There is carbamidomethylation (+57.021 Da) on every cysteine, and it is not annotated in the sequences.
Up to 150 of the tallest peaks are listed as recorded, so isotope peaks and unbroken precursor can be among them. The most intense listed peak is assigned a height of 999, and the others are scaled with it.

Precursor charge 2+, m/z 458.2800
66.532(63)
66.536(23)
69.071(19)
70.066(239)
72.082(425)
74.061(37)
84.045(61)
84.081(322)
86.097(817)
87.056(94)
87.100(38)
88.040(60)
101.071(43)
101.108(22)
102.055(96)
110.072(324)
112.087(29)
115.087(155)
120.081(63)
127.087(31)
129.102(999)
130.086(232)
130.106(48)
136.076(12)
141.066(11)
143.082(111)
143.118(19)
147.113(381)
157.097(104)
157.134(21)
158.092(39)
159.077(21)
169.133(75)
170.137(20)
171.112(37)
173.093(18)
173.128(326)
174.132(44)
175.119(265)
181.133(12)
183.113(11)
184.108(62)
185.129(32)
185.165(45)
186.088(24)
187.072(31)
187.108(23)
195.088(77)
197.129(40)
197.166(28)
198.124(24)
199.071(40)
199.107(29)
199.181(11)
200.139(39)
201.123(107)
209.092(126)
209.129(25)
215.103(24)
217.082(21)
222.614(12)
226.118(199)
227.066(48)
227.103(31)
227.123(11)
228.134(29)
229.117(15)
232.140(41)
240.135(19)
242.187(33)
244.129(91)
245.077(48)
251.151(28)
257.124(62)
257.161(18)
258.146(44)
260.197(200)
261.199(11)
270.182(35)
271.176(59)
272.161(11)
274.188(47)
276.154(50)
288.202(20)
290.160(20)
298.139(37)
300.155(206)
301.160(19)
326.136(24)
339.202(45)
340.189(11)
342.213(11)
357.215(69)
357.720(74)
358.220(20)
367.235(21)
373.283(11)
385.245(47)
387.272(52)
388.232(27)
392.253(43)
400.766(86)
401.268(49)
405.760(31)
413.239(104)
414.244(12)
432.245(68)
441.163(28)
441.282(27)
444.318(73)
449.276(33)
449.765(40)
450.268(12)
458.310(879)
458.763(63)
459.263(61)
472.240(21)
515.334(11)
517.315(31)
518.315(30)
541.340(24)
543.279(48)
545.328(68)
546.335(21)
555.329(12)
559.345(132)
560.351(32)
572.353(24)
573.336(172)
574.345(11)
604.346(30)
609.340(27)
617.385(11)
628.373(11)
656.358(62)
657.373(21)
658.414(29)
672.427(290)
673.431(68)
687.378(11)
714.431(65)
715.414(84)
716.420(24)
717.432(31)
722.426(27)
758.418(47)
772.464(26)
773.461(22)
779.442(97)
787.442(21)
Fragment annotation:
* 84.081 = immonium K-NH3
* 86.097 = immonium L/I
* 87.100 = immonium L/I isotope
* 88.040 = a1
* 101.108 = immonium K
* 129.102 = y1-H2O
* 130.086 = y1-NH3
* 130.106 = y1-H2O isotope
* 147.113 = y1
* 226.118 = b2-H2O
* 227.103 = b2-NH3
* 227.123 = b2-H2O isotope
* 242.187 = y2-H2O
* 244.129 = b2
* 260.197 = y2
* 261.199 = y2 isotope
* 300.155 = internal LDA
* 301.160 = internal LDA isotope
* 339.202 = b3-H2O
* 340.189 = b3-NH3
* 357.215 = b3
* 358.220 = b3 isotope
* 373.283 = y3
* 392.253 = y7-NH3++
* 400.766 = y7++
* 401.268 = y7++ isotope
* 413.239 = internal LDAI
* 414.244 = internal LDAI isotope
* 444.318 = y4
* 449.276 = prec-H2O++
* 449.765 = prec-NH3++
* 450.268 = prec-NH3++ isotope
* 472.240 = b4
* 541.340 = y5-H2O
* 543.279 = b5
* 559.345 = y5
* 560.351 = y5 isotope
* 656.358 = b6
* 672.427 = y6
* 673.431 = y6 isotope
Proposed peptide: DKLDAIIK - 99%
Mods: none | Mass error: +1.9 ppm | Matched intensity: 43% | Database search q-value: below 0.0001 | Protein's organism: Myxococcus xanthus | Neutral mass: 914.545 Da

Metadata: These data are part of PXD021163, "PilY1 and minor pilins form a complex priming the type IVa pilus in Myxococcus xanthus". The sample originates from Myxococcus xanthus DK 1622. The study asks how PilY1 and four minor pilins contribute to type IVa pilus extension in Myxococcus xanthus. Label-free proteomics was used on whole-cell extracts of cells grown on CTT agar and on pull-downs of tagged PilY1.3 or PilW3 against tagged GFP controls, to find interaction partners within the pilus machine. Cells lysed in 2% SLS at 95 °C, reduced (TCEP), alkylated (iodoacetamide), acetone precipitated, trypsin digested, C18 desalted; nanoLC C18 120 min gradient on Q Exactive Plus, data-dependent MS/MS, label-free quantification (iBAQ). Sample conditions: strain: DK1622 derivative. Enzymatic digestion was performed using trypsin.